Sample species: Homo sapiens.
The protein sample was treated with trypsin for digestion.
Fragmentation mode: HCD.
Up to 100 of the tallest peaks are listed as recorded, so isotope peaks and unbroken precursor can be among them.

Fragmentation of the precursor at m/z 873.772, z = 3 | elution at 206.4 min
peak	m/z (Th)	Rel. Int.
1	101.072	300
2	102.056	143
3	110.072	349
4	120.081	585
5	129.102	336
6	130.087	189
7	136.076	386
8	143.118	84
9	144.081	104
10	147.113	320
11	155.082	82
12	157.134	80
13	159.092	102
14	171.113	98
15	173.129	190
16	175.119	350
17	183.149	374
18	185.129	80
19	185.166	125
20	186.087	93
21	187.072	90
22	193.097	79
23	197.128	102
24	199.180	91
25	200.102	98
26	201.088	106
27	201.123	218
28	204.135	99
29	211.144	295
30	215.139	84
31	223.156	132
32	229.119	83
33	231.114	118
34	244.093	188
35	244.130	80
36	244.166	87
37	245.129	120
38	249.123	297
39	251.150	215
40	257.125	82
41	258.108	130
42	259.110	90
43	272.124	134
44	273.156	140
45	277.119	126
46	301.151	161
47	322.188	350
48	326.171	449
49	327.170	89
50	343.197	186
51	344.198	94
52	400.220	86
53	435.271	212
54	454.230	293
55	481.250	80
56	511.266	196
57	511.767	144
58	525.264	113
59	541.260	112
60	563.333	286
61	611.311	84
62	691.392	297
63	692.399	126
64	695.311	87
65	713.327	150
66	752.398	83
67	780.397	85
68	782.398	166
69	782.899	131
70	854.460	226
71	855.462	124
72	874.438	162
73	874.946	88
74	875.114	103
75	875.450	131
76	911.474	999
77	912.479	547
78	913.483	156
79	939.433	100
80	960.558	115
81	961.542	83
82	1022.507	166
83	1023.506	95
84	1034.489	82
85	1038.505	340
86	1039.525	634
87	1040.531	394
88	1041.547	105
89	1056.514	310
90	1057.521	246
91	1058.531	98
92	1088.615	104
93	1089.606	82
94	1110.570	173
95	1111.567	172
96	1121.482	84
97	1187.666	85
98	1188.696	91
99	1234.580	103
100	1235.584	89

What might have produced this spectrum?
EFAN[Deamidated]IHPFVPLDQAQGYQQLFR
Probability: 0.99

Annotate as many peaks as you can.
101.072 (immonium Q), 102.056 (a1), 110.072 (immonium H), 120.081 (immonium F), 136.076 (immonium Y), 175.119 (y1), 183.149 (int. PL-CO), 186.087 (int. QG), 187.072 (int. AN[Deamidated]), 197.128 (int. VP), 200.102 (int. QA), 201.123 (int. N[Deamidated]I-CO), 211.144 (int. PL), 223.156 (int. IH-CO), 229.119 (int. N[Deamidated]I), 244.093 (int. DQ), 245.129 (int. PF), 249.123 (a2), 251.150 (int. IH), 257.125 (int. QQ), 277.119 (b2), 322.188 (y2), 326.171 (int. PLD), 344.198 (int. PFV), 435.271 (y3), 454.230 (int. PLDQ), 525.264 (int. PLDQA), 563.333 (y4), 611.311 (y10-NH3 2+), 691.392 (y5), 692.399 (y5 13C), 695.311 (b6-H2O), 713.327 (b6), 782.398 (y13 2+), 782.899 (y13 2+ 13C), 854.460 (y6), 855.462 (y6 13C), 911.474 (y7), 912.479 (y7 13C), 913.483 (y7 13C2), 939.433 (b8-H2O), 1038.505 (b9-H2O), 1039.525 (y8), 1040.531 (y8 13C), 1056.514 (b9), 1057.521 (b9 13C), 1058.531 (b9 13C2), 1110.570 (y9), 1111.567 (y9 13C)

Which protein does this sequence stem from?
Glycine dehydrogenase (decarboxylating), mitochondrial (GLDC, P23378), residues 575 to 596.

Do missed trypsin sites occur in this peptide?
No missed sites.

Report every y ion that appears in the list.
y1, y2, y3, y4, y5, y6, y7, y8, y9 and y13.